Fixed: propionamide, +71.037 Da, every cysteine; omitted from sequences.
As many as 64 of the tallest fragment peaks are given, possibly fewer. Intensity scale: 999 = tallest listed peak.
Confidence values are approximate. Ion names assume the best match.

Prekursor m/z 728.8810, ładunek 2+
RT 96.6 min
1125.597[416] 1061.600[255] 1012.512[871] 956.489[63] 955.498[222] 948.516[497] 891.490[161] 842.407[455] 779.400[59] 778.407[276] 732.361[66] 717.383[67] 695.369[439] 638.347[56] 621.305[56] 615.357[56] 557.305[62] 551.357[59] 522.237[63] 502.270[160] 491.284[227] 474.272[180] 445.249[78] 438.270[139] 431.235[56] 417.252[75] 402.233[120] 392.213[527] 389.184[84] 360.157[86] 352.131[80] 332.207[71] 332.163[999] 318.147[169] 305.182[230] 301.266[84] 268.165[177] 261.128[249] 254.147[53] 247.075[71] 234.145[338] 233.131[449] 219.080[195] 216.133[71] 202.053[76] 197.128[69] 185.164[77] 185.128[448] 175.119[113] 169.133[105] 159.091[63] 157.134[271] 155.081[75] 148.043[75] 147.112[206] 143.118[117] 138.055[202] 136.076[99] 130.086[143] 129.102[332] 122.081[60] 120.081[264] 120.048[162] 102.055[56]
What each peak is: {"b3": 332.163, "y10": 1012.512, "y8": 842.407, "b2": 185.128, "y11": 1125.597, "y1-H2O": 129.102, "a2": 157.134, "imm F": 120.081, "y9": 955.498, "y1": 147.112, "a5": 474.272, "b3-CH4SO": 268.165, "internal M(+15.99)LG": 318.147, "b5": 502.270, "y1-NH3": 130.086, "b5-CH4SO": 438.270, "internal AM(+15.99)LG": 389.184, "b4": 445.249, "a4": 417.252, "b6-CH4SO": 551.357, "internal M(+15.99)LGI": 431.235, "b6": 615.357}
Proposed peptide: LAM(+15.99)LGIM(+31.99)GFVSAAK (prob. 35%)
Measured neutral mass: 1455.747 Da

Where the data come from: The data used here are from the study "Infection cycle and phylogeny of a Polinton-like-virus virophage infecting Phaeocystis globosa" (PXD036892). Sample conditions: method: Q Exactive HF. Proteins were proteolysed with trypsin. The experiment used HCD for fragmentation.